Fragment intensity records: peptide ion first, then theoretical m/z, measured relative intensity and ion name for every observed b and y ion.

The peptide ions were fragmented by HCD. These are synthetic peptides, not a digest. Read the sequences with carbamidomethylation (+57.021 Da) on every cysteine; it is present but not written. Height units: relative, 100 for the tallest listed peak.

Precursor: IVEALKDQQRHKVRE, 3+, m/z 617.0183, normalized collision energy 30
148.060 20 y1
213.160 18 b2
342.202 5 b3
413.239 3 b4
540.805 13 y8++
598.318 13 y9++
662.366 20 y10++
718.908 23 y11++
754.426 30 y12++
818.948 100 y13++
868.482 22 y14++

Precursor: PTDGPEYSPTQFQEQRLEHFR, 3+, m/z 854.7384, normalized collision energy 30
199.108 23 b2
314.135 23 b3
371.156 18 b4
459.246 9 y3
858.434 66 y13++
901.950 100 y14++
983.482 78 y15++
985.533 9 y7
1048.003 10 y16++
1096.530 66 y17++
1125.040 92 y18++
1182.554 93 y19++
1233.078 44 y20++

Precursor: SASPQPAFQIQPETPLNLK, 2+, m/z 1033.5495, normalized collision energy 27
374.240 7 y3
471.220 22 b5
584.377 27 y5
639.310 6 b7
786.378 12 b8
798.443 62 y14++
910.999 94 y16++
911.520 100 y8
914.437 12 b9
954.515 38 y17++
1027.521 11 b10
1039.578 21 y9
1152.662 23 y10
1155.579 20 b11
1280.721 26 y11
1427.789 19 y12
1595.879 100 y14

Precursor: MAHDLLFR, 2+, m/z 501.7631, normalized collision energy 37
175.119 31 y1
203.085 3 b2
322.187 9 y2
340.144 17 b3
400.724 61 y6++
435.271 15 y3
436.243 8 y7++
455.171 6 b4
548.355 60 y4
568.255 3 b5
663.382 100 y5
681.339 1 b6
800.441 22 y6
871.478 13 y7

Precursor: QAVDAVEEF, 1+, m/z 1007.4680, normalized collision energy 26
414.198 25 b4
485.235 30 b5
584.304 25 b6
713.346 18 b7
842.389 100 b8

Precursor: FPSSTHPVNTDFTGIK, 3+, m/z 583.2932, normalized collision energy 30
147.113 13 y1
245.128 12 b2
260.197 2 y2
317.218 8 y3
418.266 7 y4
546.290 36 y10++
565.334 13 y5
592.273 7 b11++
614.820 13 y11++
657.299 13 b6
665.344 5 y12++
680.361 6 y6
708.859 20 y13++
752.376 100 y14++
781.409 13 y7
800.902 79 y15++
895.452 47 y8
994.520 13 y9
1091.573 70 y10
1183.538 2 b11

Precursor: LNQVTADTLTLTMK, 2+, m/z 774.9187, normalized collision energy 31
147.113 43 y1
228.134 44 b2
278.153 7 y2
356.193 73 b3
379.201 18 y3
455.261 14 b4
492.285 11 y4
593.333 18 y5
627.346 2 b6
706.417 7 y6
742.373 2 b7
807.464 15 y7
922.491 29 y8
993.529 33 y9
1094.576 100 y10
1193.645 36 y11
1321.703 9 y12

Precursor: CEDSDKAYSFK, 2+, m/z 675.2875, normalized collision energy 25
147.113 60 y1
290.081 82 b2
294.181 32 y2
381.213 40 y3
405.107 40 b3
492.139 7 b4
530.751 40 y9++
544.277 24 y4
595.272 10 y10++
607.166 32 b5
615.314 24 y5
735.261 6 b6
743.409 29 y6
806.299 12 b7
858.436 7 y7
945.468 44 y8
969.362 27 b8
1056.394 19 b9
1060.495 100 y9
1189.537 7 y10
1203.462 24 b10

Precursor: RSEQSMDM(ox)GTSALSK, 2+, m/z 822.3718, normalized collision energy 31
147.113 34 y1
234.145 100 y2
347.229 36 y3
373.183 13 b3
418.266 15 y4
501.242 14 b4
505.298 21 y5
613.742 10 b11++
719.314 15 b6
749.319 13 b14++
810.403 19 y8
834.341 78 b7
981.376 14 b8
1139.446 15 b10
1226.478 10 b11
1297.515 38 b12
1410.599 40 b13
1497.631 10 b14

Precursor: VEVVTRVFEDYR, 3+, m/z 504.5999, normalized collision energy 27
175.119 1 y1
229.118 32 b2
328.187 4 b3
338.182 42 y2
342.706 1 b6++
365.164 1 y5++
392.240 1 b7++
427.255 1 b4
453.209 1 y3
465.774 1 b8++
492.749 1 y7++
543.272 9 y8++
582.252 1 y4
587.809 1 b10++
592.807 29 y9++
642.341 100 y10++
684.404 1 b6
706.862 40 y11++
729.320 1 y5
783.472 1 b7
828.389 1 y6

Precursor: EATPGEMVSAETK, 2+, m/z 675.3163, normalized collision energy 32
147.113 6 y1
201.087 29 b2
248.160 20 y2
302.135 10 b3
377.203 4 y3
383.194 1 y7++
448.240 7 y4
524.753 100 y10++
535.272 31 y5
575.276 18 y11++
585.251 1 b6
634.341 19 y6
716.292 1 b7
765.381 24 y7
894.424 15 y8
902.392 4 b9
951.445 39 y9
1048.498 78 y10
1149.546 5 y11